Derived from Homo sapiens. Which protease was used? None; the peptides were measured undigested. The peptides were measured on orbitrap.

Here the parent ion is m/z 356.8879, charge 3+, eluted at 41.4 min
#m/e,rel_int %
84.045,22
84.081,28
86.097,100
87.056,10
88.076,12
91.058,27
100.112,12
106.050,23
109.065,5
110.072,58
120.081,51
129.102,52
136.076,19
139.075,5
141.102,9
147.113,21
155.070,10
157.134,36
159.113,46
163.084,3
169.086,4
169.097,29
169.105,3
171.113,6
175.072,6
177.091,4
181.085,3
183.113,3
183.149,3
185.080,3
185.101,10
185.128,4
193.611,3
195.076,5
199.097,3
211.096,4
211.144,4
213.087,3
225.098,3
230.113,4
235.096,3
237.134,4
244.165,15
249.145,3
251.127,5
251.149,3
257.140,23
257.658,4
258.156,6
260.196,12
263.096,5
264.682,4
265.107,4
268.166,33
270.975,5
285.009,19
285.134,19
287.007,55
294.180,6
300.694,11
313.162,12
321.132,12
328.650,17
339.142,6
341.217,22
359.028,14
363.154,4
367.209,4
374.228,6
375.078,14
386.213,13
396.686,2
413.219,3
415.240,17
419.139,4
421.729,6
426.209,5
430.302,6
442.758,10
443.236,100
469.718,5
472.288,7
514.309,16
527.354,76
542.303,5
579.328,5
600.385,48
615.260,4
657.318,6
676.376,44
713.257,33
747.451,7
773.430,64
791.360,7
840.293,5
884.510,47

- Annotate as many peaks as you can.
  y1+ +K at 147.113, y2+ +L at 260.196, y4+ +AV at 430.302, y5+ +P at 527.354, b2+ +RT at 258.156, b3+ +Q at 386.213, b3++ at 193.611, b4+ +G at 443.236, b5+ +V at 542.303, y1-H2O+ at 129.102, b4-NH3+ at 426.209, a4+ at 415.240, a5+ at 514.309, int(VPA) at 268.166, imm. Q-NH3 at 84.045, imm. K-NH3 at 84.081, imm. L/I at 86.097

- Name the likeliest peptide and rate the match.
  RTQGVPAVLK
Match probability: 0.99
Also possible: none

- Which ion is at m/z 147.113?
  The peak at m/z 147.113 is y1+: the last residue (K), charge 1+.